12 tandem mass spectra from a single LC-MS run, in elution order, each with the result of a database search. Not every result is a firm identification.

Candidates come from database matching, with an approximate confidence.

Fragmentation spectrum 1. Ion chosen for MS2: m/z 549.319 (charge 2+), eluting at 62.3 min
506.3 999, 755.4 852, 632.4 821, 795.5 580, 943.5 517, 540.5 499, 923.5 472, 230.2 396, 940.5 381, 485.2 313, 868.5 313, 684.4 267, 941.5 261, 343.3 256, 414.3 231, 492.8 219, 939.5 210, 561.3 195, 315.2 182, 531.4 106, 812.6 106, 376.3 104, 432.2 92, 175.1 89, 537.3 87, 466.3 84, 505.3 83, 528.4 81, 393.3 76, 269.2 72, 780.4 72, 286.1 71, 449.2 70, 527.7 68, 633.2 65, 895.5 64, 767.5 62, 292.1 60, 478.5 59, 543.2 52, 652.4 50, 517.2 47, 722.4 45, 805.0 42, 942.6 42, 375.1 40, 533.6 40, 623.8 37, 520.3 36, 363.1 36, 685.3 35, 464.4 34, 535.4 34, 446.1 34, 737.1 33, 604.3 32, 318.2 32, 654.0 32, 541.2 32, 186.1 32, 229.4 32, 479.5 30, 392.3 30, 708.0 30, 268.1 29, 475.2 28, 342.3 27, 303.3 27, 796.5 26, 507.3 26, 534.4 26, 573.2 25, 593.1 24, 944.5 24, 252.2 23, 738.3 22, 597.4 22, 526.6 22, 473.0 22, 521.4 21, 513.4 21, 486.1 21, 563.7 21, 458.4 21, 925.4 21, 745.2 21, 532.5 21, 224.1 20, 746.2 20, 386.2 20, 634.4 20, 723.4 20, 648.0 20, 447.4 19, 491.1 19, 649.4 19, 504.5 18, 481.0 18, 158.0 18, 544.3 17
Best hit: (tmt)-IAFAYQR (near certain, 99%)
Matched peaks:
755.4 y6
632.4 b4
795.5 b5
540.5 prec-H2O++
923.5 b6
684.4 y5
343.3 b1
414.3 b2
561.3 b3
315.2 a1
175.1 y1
537.3 y4
466.3 y3
286.1 y2-NH3
449.2 y3-NH3
633.2 b4 isotope
895.5 a6
767.5 a5
685.3 y5 isotope
796.5 b5 isotope
738.3 y6-NH3

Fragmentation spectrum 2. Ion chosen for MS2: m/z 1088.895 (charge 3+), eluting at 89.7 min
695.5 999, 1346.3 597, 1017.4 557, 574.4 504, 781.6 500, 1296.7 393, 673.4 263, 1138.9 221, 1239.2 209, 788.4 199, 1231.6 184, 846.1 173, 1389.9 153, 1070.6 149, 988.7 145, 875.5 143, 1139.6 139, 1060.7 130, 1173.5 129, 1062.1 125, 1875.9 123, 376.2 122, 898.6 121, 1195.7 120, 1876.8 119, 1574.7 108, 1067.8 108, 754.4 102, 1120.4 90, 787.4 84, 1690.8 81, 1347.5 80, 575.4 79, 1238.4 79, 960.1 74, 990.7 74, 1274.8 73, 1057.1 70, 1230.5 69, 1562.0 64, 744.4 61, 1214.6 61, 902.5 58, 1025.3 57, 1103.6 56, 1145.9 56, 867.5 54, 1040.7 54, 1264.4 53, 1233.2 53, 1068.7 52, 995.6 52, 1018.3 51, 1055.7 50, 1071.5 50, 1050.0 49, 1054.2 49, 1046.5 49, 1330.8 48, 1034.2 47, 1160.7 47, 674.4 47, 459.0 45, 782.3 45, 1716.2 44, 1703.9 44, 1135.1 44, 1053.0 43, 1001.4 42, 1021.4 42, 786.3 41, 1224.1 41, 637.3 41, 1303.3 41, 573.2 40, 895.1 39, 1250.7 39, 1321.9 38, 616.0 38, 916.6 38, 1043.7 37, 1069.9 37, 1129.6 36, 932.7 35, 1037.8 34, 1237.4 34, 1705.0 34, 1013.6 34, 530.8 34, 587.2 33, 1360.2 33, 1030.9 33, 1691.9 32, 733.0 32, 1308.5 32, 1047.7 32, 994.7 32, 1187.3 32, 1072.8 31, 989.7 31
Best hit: (tmt)-SK(tmt)LESGLTN(deam)GDEPMDQDLSDVPTK(tmt) (near certain, 98%)
Matched peaks:
695.5 b9++
1346.3 b21++
1017.4 b15++
574.4 y3
781.6 b11++
1296.7 b20++
673.4 y4
1138.9 b17++
1239.2 b19++
788.4 y5
1231.6 y9
846.1 b12++
1389.9 b9
988.7 y7
875.5 y6
1060.7 b6
1875.9 y15
376.2 y1
898.6 b4-H2O
1195.7 b18++
1876.8 y15 isotope
1574.7 y12
787.4 b3
1690.8 b12
575.4 y3 isotope
960.1 b14++
1274.8 b8
1562.0 b11
1214.6 y9-NH3
1103.6 y8
1046.5 y17++
1703.9 y13
916.6 b4
1043.7 b6-NH3
1705.0 y13 isotope
530.8 b6++
1691.9 b12 isotope
989.7 y7 isotope

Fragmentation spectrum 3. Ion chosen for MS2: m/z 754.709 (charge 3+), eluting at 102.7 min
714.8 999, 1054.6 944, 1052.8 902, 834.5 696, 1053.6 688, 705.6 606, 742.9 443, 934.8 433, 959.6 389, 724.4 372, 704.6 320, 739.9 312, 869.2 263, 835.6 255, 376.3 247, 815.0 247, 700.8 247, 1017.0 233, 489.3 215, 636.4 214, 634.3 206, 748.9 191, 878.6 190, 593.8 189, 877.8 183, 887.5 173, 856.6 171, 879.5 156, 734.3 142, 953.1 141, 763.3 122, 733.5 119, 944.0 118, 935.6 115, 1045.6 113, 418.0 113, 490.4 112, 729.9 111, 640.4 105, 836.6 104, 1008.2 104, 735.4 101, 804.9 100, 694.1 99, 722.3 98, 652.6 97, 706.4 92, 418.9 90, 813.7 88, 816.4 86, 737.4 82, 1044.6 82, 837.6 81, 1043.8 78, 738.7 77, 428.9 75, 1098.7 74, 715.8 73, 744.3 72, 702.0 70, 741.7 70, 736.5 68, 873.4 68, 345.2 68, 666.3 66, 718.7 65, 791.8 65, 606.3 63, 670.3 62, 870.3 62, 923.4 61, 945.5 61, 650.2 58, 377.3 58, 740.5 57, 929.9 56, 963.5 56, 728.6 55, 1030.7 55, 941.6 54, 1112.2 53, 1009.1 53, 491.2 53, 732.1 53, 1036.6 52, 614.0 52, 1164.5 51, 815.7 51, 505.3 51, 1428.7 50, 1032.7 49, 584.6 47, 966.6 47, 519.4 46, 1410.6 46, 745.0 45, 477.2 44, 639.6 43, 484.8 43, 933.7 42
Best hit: (tmt)-DC(cam)EEC(cam)IQLEPTFIK(tmt), carrying a sodium ion in place of a proton (+21.982 Da) at an undetermined site (very likely, 90%)
Matched peaks:
714.8 b9++
834.5 y5
934.8 b13-H2O++
959.6 y13++
835.6 y5 isotope
376.3 y1
815.0 y11++
489.3 y2
636.4 y3
634.3 b3
748.9 prec-H2O+++
878.6 b12-H2O++
887.5 b12++
763.3 b4 or b10++
944.0 b13++
418.0 y5++
804.9 b11-H2O++
813.7 b11++
737.4 y4
1098.7 y7
345.2 b1
606.3 a3
670.3 y9++
923.4 b5
377.3 y1 isotope
614.0 y8++
1164.5 b7
505.3 b2
1410.6 b9-H2O
477.2 a2

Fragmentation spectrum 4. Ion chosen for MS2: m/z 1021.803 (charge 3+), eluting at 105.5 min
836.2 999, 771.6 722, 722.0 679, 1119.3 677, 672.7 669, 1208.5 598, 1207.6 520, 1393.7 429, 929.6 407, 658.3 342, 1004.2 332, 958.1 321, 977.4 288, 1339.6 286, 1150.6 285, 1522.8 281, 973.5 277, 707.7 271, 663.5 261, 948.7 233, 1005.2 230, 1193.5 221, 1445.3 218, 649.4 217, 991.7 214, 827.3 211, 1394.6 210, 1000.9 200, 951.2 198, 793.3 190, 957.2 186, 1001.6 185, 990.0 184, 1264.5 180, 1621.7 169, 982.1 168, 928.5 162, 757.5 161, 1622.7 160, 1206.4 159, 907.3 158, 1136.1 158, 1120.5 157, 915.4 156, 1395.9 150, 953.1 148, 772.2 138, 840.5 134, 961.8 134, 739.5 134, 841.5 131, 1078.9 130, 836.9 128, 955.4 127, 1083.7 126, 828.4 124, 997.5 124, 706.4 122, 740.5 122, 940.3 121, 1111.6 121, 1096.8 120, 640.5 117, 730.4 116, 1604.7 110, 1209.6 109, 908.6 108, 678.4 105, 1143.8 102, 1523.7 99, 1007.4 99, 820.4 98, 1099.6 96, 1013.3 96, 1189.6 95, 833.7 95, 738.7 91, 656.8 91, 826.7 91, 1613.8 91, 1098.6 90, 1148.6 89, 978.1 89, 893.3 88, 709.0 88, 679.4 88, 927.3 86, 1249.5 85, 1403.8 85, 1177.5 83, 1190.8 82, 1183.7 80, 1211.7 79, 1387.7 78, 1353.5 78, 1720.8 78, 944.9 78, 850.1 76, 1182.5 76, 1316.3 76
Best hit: (tmt)-EYW(kyn)DYESHVVEWGNQDDYQLVR (very likely, 85%); or something else (long shot, 15%)
Matched peaks:
836.2 b11++
771.6 b10++
722.0 b9++
1119.3 y18++
672.7 b8++
1207.6 y10
1393.7 y11
929.6 y15++
1150.6 y9
1522.8 y12
1445.3 b21++
827.3 b4
1394.6 y11 isotope
1136.1 b16++
1395.9 b20++
828.4 b4 isotope
908.6 y7
678.4 y5
1353.5 y21++
1720.8 y14

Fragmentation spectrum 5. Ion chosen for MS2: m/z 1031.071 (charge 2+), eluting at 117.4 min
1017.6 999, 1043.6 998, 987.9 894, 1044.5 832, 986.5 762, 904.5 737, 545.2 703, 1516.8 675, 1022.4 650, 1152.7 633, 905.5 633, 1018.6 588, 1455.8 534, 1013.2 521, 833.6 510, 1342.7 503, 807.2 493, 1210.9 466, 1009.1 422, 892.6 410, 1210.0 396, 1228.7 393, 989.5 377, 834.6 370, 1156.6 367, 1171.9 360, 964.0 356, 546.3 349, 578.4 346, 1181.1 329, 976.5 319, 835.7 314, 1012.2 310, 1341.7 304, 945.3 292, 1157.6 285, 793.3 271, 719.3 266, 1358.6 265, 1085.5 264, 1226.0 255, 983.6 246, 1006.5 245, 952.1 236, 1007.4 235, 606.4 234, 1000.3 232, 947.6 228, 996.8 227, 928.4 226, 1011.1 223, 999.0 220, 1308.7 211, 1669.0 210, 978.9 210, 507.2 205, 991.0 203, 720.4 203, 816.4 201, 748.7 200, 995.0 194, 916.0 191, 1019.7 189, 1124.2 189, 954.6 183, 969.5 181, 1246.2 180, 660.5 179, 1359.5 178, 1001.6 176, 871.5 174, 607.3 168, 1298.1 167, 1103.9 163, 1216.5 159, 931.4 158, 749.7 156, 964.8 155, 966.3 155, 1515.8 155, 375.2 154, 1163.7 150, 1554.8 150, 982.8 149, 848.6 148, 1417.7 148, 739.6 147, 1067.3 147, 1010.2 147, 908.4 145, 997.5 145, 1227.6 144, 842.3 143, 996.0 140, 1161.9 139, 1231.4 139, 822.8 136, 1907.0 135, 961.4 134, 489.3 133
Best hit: (tmt)-YNVIN(deam)ALPNTADSLIGR (toss-up, 40%); or (tmt)-YNVINALPNTADSLIGR at M+1 (long shot, 30%); or (tmt)-YNVINALPN(deam)TADSLIGR (long shot, 20%)
Matched peaks (top candidate):
1043.6 y10
1044.5 y10 isotope
545.2 y5
1516.8 b12
1022.4 prec-H2O++
1455.8 y14
1342.7 y13
1156.6 y11
578.4 a3
1157.6 y11 isotope
719.3 b4 or y14-H2O++
606.4 b3
1669.0 y16
507.2 b2
816.4 b5-H2O
660.5 y6
1001.6 b7-NH3
1554.8 y15
1227.6 y12
489.3 b2-H2O

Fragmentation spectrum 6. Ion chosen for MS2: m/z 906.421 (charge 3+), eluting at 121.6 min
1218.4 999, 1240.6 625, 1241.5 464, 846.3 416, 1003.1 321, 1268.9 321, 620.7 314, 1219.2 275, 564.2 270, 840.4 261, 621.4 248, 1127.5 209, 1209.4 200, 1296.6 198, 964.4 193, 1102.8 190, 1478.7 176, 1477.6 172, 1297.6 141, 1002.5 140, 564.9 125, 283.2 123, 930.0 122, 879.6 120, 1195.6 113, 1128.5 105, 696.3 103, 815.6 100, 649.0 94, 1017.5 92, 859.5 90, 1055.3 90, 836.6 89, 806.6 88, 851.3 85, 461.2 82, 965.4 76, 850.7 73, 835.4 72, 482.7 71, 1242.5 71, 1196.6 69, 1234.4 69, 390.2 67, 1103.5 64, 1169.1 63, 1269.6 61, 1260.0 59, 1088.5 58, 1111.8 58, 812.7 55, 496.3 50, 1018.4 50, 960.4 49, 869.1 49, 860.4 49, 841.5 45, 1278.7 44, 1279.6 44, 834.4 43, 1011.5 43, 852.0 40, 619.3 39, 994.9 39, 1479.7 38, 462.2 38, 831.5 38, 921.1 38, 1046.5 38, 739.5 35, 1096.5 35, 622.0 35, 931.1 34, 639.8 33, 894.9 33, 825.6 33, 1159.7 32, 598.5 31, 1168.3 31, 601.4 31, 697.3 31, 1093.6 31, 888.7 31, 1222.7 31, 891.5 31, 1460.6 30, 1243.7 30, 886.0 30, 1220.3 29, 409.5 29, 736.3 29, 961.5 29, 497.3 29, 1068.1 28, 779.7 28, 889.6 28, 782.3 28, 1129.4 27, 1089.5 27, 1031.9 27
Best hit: (tmt)-DGSC(cam)SVEYIPYEAGTYSLNVTY (near certain, 99%)
Matched peaks:
1218.4 b20++
1240.6 b9
1241.5 b9 isotope
1268.9 b21++
564.2 b8++
1127.5 b8
964.4 b7
1102.8 b18-H2O++
1478.7 y13 isotope
1477.6 y13
1002.5 b16-H2O++
283.2 y2
930.0 b15++
879.6 b14++
1128.5 b8 isotope
696.3 y6
815.6 b12++
1017.5 y9
859.5 y7
1055.3 b17++
806.6 b12-H2O++
851.3 b13++
461.2 a3
965.4 b7 isotope
835.4 b6
1088.5 y10
496.3 y4
1018.4 y9 isotope
960.4 y8
860.4 y7 isotope
1011.5 b16++
697.3 y6 isotope
736.3 b5
961.5 y8 isotope
1089.5 y10 isotope

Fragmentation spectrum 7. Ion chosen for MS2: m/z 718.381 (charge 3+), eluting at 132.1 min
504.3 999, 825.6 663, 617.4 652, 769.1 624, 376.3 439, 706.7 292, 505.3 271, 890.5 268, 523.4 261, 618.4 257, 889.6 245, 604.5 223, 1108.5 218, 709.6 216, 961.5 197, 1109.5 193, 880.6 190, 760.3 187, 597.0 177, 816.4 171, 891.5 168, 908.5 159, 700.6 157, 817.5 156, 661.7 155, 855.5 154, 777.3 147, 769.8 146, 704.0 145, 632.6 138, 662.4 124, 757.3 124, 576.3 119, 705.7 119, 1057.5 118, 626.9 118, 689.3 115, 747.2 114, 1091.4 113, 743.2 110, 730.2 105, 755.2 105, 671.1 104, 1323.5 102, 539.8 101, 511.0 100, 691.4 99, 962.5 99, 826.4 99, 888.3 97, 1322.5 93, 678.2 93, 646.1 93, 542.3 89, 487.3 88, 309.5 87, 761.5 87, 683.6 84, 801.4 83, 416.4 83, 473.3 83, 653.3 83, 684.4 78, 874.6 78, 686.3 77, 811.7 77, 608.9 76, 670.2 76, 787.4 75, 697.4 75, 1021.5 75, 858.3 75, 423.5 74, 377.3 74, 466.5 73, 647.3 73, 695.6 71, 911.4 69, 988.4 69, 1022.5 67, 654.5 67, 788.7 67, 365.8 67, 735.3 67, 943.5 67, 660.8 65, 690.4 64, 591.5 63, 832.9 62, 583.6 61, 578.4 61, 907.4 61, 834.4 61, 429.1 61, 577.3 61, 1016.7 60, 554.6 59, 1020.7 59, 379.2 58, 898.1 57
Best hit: M(ox)WSIENIAFGSGGGLLQK(tmt) (very likely, 95%)
Matched peaks:
504.3 y2
825.6 b16++
617.4 y3
769.1 b15++
376.3 y1
505.3 y2 isotope
890.5 b7
523.4 y9++
618.4 y3 isotope
889.6 b17++
1108.5 b9
961.5 b8
1109.5 b9 isotope
880.6 b17-H2O++
760.3 b6-NH3
597.0 y10++
891.5 b7 isotope
777.3 b6
632.6 y11++
626.9 b11++
689.3 y12++
962.5 b8 isotope
487.3 y2-NH3
309.5 y3++
787.4 y5
377.3 y1 isotope
365.8 y4++
943.5 b8-H2O

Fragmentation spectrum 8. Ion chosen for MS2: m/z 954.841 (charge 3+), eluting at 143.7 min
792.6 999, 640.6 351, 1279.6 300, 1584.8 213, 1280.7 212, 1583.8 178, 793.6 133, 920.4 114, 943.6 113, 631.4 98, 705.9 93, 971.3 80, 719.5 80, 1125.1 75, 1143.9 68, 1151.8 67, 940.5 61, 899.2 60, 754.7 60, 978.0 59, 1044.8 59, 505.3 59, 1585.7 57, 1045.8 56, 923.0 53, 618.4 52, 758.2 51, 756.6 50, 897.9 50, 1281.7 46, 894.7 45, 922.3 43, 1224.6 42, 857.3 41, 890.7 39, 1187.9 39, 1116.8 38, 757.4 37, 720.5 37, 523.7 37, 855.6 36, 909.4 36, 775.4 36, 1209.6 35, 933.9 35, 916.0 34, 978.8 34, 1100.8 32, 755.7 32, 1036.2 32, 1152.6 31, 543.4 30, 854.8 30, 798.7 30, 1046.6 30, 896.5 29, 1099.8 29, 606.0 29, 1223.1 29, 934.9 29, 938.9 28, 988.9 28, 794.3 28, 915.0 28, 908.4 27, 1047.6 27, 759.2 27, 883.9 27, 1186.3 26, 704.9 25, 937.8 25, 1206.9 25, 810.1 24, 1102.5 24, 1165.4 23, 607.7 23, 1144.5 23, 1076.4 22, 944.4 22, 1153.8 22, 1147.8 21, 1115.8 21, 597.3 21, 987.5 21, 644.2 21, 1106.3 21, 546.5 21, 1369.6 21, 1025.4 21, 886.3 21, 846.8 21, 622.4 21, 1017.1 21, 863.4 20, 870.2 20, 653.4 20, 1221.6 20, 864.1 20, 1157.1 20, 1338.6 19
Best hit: (tmt)-AIPTTGRGSSGVGLTAAVTTDQETGER at M+1 (toss-up, 50%); or something else (toss-up, 50%)
Matched peaks:
792.6 b15++
1279.6 b25++
1584.8 b15
719.5 y6
1585.7 b15 isotope
720.5 y6 isotope

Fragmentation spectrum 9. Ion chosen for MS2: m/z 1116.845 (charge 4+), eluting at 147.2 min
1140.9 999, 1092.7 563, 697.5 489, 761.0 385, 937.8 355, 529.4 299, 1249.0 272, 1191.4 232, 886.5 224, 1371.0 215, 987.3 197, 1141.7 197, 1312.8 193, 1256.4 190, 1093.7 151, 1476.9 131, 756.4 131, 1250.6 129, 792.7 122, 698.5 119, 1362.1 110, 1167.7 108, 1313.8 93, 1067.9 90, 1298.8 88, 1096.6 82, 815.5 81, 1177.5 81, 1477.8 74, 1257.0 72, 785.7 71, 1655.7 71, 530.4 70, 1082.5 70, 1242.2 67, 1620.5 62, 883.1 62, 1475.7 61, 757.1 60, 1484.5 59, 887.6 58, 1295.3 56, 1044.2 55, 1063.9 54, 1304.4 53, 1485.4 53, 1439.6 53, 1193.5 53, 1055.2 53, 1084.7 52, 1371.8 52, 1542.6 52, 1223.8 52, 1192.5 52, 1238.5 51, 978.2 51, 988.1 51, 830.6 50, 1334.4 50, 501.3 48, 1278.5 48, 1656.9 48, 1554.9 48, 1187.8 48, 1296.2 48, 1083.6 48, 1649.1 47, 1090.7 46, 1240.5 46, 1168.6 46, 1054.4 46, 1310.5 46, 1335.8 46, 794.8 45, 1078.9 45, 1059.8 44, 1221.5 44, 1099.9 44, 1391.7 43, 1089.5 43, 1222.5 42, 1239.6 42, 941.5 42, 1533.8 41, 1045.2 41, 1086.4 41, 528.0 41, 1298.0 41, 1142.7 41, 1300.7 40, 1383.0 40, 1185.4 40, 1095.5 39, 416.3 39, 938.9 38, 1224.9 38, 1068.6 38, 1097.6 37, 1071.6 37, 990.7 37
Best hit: (tmt)-VSIPPYPIAGGVDDLDEDTPPIVSQFPGTMAK(tmt)PPGSLAR at M+1 (near certain, 98%)
Matched peaks:
1140.9 y20++
697.5 y7
761.0 y20+++
937.8 y16++
529.4 b3
1249.0 y22++
1191.4 y21++
886.5 b6
1371.0 y24++
987.3 y17++
1476.9 b26++
756.4 y13++
698.5 y7 isotope
1167.7 b9
1096.6 b8
530.4 b3 isotope
887.6 b6 isotope
501.3 a3
1168.6 b9 isotope
416.3 b2
1097.6 b8 isotope

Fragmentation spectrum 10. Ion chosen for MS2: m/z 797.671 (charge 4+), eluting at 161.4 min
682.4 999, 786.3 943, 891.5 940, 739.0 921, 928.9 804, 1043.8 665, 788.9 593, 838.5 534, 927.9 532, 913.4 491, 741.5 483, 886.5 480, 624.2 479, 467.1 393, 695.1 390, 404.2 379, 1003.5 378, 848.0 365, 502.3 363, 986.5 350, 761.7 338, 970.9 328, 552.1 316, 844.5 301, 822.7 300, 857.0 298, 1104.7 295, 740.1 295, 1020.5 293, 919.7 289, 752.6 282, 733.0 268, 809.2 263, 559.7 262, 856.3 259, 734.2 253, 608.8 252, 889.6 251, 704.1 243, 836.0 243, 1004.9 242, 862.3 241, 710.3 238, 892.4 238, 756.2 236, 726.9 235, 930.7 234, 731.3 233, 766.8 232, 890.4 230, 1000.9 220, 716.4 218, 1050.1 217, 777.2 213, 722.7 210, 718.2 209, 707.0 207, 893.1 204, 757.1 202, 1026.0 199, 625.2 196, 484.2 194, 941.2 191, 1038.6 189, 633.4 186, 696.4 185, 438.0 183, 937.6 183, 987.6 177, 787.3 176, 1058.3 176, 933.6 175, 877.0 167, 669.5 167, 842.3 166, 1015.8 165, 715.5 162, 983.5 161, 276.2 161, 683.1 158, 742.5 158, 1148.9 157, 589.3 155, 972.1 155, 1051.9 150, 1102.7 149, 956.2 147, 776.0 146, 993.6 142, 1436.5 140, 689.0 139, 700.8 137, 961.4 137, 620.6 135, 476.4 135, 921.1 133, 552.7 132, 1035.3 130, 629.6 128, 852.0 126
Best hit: (tmt)-VFTPEEAVNFILSC(triox)LEDEK(tmt)IQTR (likely, 80%); or something else (long shot, 20%)
Matched peaks:
739.0 b11++
1043.8 y15++
913.4 y13++
404.2 y3
1003.5 y6 or b7
502.3 y6++ or b7++
986.5 y14++
970.9 b15++
276.2 y2
1102.7 b8
476.4 b2

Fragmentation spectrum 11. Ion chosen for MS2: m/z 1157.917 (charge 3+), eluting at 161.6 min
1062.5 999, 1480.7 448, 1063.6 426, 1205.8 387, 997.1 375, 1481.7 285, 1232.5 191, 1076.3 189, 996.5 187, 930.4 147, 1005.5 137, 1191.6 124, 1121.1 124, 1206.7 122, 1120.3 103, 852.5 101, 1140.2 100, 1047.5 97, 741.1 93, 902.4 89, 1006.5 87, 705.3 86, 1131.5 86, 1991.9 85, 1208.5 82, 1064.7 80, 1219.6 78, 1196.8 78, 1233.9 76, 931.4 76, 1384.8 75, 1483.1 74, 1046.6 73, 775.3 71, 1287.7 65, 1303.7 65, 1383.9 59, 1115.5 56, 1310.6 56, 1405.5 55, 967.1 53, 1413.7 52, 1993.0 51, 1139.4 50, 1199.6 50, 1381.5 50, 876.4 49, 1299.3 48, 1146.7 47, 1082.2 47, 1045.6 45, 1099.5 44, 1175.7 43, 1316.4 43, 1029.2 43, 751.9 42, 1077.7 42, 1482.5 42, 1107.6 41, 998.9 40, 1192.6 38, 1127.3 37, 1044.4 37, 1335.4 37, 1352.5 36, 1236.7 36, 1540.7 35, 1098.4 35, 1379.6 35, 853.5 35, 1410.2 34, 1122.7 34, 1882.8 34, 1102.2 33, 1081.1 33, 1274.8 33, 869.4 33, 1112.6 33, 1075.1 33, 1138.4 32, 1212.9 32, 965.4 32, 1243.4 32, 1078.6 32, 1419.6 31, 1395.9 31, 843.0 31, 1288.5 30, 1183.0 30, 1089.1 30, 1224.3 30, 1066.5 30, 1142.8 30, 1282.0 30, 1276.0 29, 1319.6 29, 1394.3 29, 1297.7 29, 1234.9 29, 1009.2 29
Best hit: (tmt)-QTSGATTEADW(kyn)VPLELC(cam)FGIPLFSSELNR (very likely, 90%)
Matched peaks:
1062.5 y9
1480.7 b12
1063.6 y9 isotope
1205.8 b20++
1481.7 b12 isotope
1232.5 y11
1076.3 b9
996.5 y17++
1005.5 b8
1191.6 b10
852.5 y7
1140.2 b19-H2O++
741.1 b12++
1006.5 b8 isotope
705.3 y6
1991.9 y17
775.3 b6
1993.0 y17 isotope
1381.5 b11
876.4 b7
1175.7 y10
1192.6 b10 isotope
1379.6 y12
853.5 y7 isotope
965.4 y8

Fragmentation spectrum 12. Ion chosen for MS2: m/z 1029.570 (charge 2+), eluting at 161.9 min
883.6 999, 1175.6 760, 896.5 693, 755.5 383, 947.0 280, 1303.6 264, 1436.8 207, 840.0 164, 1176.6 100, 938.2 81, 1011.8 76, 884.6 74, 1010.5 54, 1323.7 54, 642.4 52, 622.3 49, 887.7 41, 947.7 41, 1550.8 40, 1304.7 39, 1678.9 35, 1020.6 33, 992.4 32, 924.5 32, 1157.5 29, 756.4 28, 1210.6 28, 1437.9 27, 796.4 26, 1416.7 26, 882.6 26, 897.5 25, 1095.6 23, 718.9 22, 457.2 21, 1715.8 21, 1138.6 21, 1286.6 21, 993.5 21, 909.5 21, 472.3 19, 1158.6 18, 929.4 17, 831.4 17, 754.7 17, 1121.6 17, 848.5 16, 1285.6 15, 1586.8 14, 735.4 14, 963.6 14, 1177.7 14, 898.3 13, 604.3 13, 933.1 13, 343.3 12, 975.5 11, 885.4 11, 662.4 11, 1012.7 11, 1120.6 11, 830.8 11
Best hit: (tmt)-LEGLIQPDDLINQLTF (near certain, 99%)
Matched peaks:
883.6 b6
1175.6 y10
755.5 b5
1303.6 y11
1436.8 b11
1176.6 y10 isotope
884.6 b6 isotope
1323.7 b10
642.4 b4
622.3 y5
1550.8 b12
1304.7 y11 isotope
1678.9 b13
1020.6 prec-H2O++
1157.5 y10-H2O
756.4 b5 isotope
1210.6 b9
1437.9 b11 isotope
1416.7 y12
1095.6 b8
1715.8 y15
1286.6 y11-NH3
472.3 b2
848.5 y7
735.4 y6
343.3 b1

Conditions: Sampled organism(s): Homo sapiens. Experimental condition: fraction: 17. The proteins had been digested by trypsin. Acquired on Orbitrap Fusion Lumos with CID. Low-resolution MS/MS; allow 0.5 m/z on fragment masses.